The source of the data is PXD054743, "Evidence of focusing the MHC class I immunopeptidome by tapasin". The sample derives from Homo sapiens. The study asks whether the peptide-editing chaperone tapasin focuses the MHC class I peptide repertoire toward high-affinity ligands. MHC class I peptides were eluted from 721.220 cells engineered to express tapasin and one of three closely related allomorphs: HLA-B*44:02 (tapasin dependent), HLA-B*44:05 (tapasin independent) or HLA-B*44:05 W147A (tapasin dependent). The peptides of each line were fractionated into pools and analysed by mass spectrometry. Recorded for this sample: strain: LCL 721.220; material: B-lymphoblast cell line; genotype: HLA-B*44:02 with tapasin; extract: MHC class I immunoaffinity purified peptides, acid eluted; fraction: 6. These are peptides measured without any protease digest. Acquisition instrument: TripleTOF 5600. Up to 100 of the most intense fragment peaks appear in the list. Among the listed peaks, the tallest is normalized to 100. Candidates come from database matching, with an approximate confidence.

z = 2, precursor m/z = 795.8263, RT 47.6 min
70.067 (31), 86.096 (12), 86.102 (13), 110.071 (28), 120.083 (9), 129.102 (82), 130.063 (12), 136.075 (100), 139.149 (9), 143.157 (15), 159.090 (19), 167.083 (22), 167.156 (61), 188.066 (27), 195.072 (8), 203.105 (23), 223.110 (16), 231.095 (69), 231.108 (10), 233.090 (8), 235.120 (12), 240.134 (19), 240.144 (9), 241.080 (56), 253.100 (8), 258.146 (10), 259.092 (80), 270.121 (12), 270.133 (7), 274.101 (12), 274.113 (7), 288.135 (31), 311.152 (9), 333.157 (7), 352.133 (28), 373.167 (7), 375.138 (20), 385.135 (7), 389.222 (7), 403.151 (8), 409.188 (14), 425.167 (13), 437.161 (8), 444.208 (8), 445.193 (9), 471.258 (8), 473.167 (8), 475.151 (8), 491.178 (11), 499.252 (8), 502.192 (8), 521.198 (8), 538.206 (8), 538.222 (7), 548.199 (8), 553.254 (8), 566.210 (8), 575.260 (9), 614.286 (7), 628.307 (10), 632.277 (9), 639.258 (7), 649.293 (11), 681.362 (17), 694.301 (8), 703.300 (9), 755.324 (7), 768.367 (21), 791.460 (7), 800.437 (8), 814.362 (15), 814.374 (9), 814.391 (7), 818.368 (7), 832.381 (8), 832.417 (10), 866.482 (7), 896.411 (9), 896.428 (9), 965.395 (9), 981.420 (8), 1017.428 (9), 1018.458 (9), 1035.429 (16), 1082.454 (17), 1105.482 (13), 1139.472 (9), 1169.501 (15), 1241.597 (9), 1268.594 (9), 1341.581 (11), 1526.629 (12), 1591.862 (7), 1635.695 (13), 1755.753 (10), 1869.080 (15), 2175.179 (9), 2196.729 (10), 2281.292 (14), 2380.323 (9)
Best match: EEYSGEEKTWM[Oxidation]W
Chance of being right: 99%
Mods: oxidation on M11 | Precursor mass error: +2.3 ppm | Bonds covered: 8 of 11 | Protein: Protein arginine N-methyltransferase 5 (PRMT5, O14744) | Residues: 177-188 | Observed mass: 1589.638 Da
Peak assignments:
- 352.133: y2
- 538.206: y3
- 639.258: y4
- 896.411: y6
- 1082.454: y8
- 1169.501: y9
- 259.092: b2
- 566.210: b5
- 288.135: y2-CH4SO
- 575.260: y4-CH4SO
- 1018.458: y8-CH4SO
- 241.080: b2-H2O
- 491.178: b4-H2O
- 548.199: b5-H2O
- 1035.429: b9-H2O
- 231.095: a2
- 274.101: int. SGE
- 444.208: int. GEEK
- 136.075: imm(Y)
- 159.090: imm(W)